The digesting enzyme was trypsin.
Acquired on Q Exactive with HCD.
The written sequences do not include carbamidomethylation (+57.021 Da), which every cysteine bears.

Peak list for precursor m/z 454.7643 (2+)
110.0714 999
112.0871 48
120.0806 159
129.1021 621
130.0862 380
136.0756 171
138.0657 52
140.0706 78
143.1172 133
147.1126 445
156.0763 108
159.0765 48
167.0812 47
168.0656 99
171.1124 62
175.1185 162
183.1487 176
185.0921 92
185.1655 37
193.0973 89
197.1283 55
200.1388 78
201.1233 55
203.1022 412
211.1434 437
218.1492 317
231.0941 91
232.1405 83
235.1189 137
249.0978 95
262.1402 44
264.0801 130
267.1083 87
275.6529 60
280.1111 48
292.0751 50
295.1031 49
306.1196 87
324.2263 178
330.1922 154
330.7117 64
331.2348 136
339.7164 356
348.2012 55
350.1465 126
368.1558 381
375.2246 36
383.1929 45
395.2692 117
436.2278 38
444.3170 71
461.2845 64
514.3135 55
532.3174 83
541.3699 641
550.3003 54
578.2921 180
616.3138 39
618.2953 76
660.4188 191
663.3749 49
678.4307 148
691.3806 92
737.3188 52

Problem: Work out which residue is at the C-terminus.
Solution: It is lysine (K).

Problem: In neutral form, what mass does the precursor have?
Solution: It is 907.514 Da, since (m/z − 1.00728) × 2 gives that value.

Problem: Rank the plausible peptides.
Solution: TEHPLIAK, 99%

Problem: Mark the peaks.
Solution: 110.07 is imm. H; 129.10 is y1-18; 130.09 is y1-17; 147.11 is y1; 183.15 is int PL-28; 200.14 is y2-18; 201.12 is y2-17; 203.10 is a2; 211.14 is int PL; 218.15 is y2; 231.09 is b2; 235.12 is int HP; 249.10 is int EH-18; 267.11 is int EH; 324.23 is int PLI; 331.23 is y3; 339.72 is y6^2; 348.20 is int HPL; 350.15 is b3-18; 368.16 is b3; 444.32 is y4; 461.28 is int HPLI; 541.37 is y5; 550.30 is a5; 578.29 is b5; 678.43 is y6; 691.38 is b6

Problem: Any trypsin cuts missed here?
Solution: None present.

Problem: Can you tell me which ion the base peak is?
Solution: m/z 110.0714 = imm. H; the immonium ion of histidine.